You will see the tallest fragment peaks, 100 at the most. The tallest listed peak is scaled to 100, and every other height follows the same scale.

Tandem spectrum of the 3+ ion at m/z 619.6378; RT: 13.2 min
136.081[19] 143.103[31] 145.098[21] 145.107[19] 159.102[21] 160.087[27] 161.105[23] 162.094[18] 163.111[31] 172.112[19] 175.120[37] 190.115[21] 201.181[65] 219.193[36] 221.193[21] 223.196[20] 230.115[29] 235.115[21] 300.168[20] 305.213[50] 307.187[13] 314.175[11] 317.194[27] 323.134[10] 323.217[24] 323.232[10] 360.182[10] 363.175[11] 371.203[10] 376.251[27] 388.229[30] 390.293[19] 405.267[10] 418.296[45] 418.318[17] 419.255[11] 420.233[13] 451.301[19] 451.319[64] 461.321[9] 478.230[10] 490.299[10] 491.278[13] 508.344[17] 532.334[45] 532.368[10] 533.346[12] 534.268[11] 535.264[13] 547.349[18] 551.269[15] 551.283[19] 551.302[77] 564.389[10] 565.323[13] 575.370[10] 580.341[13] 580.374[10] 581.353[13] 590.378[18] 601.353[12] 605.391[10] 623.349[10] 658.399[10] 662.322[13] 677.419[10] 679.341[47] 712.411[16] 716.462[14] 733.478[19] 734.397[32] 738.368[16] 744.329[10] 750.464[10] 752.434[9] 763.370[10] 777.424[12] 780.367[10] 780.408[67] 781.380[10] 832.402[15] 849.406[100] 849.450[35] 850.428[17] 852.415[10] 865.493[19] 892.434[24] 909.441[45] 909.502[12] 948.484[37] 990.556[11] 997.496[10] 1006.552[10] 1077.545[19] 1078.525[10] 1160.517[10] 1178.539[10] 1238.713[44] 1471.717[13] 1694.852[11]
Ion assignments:
m/z 175.120: y1 +R
m/z 317.194: y3 +AA
m/z 159.102: y3++
m/z 388.229: y4 +A
m/z 551.302: y5 +Y
m/z 679.341: y6 +Q
m/z 780.408: y7 +T
m/z 909.441: y8 +E
m/z 418.296: b1 +(+304.21)-L
m/z 532.334: b2 +N
m/z 734.397: b4 +SD
m/z 948.484: b6 +DV
m/z 1077.545: b7 +E
m/z 300.168: y3-NH3
m/z 371.203: y4-NH3
m/z 534.268: y5-NH3
m/z 662.322: y6-NH3
m/z 763.370: y7-NH3
m/z 601.353: b3-H2O
m/z 832.402: b5-NH3
m/z 305.213: intact tag
Best candidate: (+304.21)-LNSDDVETQYAAAR 99%
PTMs: an iTRAQ 8-plex tag on the N-terminus; Monoisotopic mass: 1855.9219 Da; Bond coverage: 10 of 13; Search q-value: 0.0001; From protein: Proline iminopeptidase (Ahy_B10g100816, A0A444WXU4); Location: 267-280; Taxon: Arachis hypogaea; Residues whose order the peaks leave open: S3-D4, D5-V6

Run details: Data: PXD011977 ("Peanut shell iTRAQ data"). The specimen is from Arachis hypogaea. Sample conditions: run type: fraction series; material: shell; extract: high-pH reversed-phase peptide fraction; itraq channels: mixed treatment conditions. For digestion, trypsin was used. Which instrument? TripleTOF 5600.